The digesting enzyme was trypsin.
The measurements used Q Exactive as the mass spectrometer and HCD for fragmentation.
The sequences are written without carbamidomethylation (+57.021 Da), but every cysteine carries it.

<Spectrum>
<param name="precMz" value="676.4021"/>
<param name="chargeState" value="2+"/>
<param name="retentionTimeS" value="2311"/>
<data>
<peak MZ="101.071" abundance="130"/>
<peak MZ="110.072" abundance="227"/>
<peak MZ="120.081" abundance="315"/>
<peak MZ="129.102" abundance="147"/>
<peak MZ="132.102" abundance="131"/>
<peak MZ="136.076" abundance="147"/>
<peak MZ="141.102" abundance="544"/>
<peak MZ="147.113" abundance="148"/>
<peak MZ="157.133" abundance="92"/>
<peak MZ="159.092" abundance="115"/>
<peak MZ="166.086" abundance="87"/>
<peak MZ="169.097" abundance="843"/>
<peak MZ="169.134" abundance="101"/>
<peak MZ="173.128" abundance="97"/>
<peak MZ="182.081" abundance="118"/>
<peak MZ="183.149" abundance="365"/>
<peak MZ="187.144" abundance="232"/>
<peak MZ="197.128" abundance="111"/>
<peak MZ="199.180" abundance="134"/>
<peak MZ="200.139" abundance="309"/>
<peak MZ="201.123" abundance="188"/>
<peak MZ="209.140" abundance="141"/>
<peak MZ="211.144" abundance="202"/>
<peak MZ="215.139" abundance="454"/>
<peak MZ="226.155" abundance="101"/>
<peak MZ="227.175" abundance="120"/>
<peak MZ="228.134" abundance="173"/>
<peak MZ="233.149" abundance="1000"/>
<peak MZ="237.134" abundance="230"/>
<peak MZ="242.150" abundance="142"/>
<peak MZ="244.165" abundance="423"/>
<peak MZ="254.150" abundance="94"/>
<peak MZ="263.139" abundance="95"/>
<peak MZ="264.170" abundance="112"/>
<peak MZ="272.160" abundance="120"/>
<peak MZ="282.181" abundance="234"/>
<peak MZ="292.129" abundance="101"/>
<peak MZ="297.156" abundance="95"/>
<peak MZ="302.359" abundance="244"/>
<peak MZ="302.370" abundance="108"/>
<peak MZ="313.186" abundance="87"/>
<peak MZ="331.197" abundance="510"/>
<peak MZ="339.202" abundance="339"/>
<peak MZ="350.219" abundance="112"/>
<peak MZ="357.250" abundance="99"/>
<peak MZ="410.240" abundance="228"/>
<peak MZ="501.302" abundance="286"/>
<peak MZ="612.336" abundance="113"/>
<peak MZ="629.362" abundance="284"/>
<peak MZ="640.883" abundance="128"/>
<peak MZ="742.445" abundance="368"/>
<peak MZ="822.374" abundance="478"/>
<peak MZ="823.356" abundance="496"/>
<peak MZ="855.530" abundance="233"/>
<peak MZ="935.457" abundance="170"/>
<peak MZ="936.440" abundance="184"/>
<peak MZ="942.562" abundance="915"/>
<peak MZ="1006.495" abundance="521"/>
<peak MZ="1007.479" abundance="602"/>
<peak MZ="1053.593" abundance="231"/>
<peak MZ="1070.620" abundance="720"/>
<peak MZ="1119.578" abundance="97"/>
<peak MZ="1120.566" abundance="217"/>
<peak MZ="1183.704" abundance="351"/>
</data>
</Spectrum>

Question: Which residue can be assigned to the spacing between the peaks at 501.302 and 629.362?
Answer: The distance between the peaks is 128.060, which fits the residue mass of glutamine (Q), 128.059.

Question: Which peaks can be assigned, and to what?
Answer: 147.113: y1, 244.165: y2, 331.197: y3, 501.302: y5, 629.362: y6, 742.445: y7, 855.530: y8, 942.562: y9, 1070.620: y10, 1183.704: y11, 640.883: y12^2, 169.097: b2, 282.181: b3, 410.240: b4, 129.102: y1-H2O, 226.155: y2-H2O, 313.186: y3-H2O, 612.336: y6-NH3, 1053.593: y10-NH3, 264.170: b3-H2O, 141.102: a2, 173.128: internal SL-CO, 183.149: internal PI-CO, 199.180: internal LI-CO, 201.123: internal SL, 211.144: internal PI, 227.175: internal LI, 242.150: internal IQ, 339.202: internal PIQ, 101.071: immonium Q

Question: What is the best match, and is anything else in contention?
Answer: APIQSLIQGISPK
Est. probability: 0.99

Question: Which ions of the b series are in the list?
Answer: b2, b3 and b4.

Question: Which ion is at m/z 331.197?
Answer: The peak at m/z 331.197 is y3: the last 3 residues (SPK), charge 1+.